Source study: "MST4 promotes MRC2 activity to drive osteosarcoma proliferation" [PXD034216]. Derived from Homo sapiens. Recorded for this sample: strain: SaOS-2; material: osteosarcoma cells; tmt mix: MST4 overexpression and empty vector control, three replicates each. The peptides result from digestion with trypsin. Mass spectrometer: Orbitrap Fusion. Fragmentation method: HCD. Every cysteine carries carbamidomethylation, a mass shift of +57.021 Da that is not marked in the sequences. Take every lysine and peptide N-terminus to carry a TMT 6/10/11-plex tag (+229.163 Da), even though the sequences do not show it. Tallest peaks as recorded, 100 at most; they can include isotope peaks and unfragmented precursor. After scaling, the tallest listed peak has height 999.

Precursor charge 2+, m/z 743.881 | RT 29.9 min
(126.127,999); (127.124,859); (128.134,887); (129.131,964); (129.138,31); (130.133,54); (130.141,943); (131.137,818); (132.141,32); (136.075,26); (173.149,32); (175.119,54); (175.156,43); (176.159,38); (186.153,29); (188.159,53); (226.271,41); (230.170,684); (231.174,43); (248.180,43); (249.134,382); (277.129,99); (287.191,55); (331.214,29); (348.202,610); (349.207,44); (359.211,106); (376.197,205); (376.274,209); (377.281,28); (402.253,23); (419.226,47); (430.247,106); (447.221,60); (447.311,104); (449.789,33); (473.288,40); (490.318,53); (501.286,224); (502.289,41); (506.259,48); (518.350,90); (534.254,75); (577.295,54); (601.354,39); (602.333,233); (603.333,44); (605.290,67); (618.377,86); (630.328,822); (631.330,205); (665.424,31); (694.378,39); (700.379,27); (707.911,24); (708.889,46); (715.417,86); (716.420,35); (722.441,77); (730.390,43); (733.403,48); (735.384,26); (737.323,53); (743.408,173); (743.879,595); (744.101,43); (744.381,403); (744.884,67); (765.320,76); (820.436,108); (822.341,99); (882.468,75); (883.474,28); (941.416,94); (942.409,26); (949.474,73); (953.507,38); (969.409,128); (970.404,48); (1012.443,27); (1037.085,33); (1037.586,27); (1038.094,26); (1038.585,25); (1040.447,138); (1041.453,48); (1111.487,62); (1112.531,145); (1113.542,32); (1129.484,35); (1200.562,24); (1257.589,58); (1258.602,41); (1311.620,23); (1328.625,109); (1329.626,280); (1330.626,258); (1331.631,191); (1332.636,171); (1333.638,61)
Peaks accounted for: tag reporter at 126.127, tag reporter at 127.124, tag reporter at 128.134, tag reporter at 129.131, tag reporter at 129.138, tag reporter at 130.133, tag reporter at 130.141, tag reporter at 131.137, tag reporter isotope at 132.141, whole tag at 230.170, whole tag isotope at 231.174, b1 at 287.191, y1 at 376.274, y1 isotope at 377.281, a2 at 419.226, b2 at 447.221, y2 at 447.311, a3 at 506.259, y3 at 518.350, b3 at 534.254, a4 at 577.295, b4 at 605.290, y4 at 665.424, y5 at 722.441, a5 at 737.323, precursor 2+ at 743.879, precursor 2+ isotope at 744.381, precursor 2+ 2nd isotope at 744.884, b5 at 765.320, b6 at 822.341, y6 at 882.468, y6 isotope at 883.474, a7 at 941.416, y7 at 953.507, b7 at 969.409, b8 at 1040.447, b8 isotope at 1041.453, b9 at 1111.487, y9 at 1200.562
Best candidate: GCSACGFAAK 99%
Cleavages seen: 9 of 9
Taxon: Homo sapiens
Residues the ladder does not order: none